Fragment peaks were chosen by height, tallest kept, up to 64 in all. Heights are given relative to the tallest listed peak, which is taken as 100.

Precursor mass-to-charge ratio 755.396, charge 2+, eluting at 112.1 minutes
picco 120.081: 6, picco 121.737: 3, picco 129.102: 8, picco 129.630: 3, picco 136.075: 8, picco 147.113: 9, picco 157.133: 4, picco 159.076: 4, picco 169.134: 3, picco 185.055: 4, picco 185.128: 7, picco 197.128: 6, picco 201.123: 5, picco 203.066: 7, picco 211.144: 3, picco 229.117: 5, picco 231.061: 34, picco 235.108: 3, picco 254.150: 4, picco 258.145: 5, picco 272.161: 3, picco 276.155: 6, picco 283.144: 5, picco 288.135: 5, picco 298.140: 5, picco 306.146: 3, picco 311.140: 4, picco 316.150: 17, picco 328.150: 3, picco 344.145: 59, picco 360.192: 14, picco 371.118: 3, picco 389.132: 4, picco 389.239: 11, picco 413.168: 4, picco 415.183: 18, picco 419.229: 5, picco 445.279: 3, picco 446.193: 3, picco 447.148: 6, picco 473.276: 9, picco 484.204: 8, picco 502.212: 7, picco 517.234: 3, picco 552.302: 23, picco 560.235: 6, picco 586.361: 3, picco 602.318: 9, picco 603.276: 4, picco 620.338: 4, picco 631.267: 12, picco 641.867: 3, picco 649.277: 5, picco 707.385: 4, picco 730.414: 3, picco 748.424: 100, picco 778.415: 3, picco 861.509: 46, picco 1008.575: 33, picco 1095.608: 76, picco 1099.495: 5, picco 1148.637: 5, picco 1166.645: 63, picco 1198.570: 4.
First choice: DDIASFLPVYLEK, very strong, 99%
Theoretical neutral mass: 1508.7763 Da | Share of listed intensity explained: 88% | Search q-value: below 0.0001 | Order not shown by the fragments: P8-V9
Fragment assignments:
  120.081 imm. F
  129.102 y1-H2O
  136.075 imm. Y
  147.113 y1
  157.133 IA-CO internal
  159.076 AS internal
  169.134 PV-CO internal
  185.128 IA internal
  197.128 PV internal
  201.123 DI-CO internal
  203.066 a2
  211.144 LP internal
  229.117 DI internal
  231.061 b2
  235.108 SF internal
  254.150 IAS-H2O internal
  258.145 y2-H2O
  272.161 IAS internal
  276.155 y2
  288.135 ASF-H2O internal
  306.146 ASF internal
  316.150 a3
  344.145 b3
  360.192 PVY internal
  389.239 y3
  415.183 b4
  419.229 IASF internal
  473.276 LPVY internal
  484.204 b5-H2O
  502.212 b5
  552.302 y4
  602.318 PVYLE internal
  631.267 b6-H2O
  649.277 b6
  730.414 y6-H2O
  748.424 y6
  861.509 y7
  1008.575 y8
  1095.608 y9
  1148.637 y10-H2O
  1166.645 y10

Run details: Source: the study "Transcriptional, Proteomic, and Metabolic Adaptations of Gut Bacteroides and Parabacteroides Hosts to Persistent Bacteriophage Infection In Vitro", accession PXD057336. The sample was digested using trypsin. Fragment spectra were generated by HCD and measured on Orbitrap Exploris 480.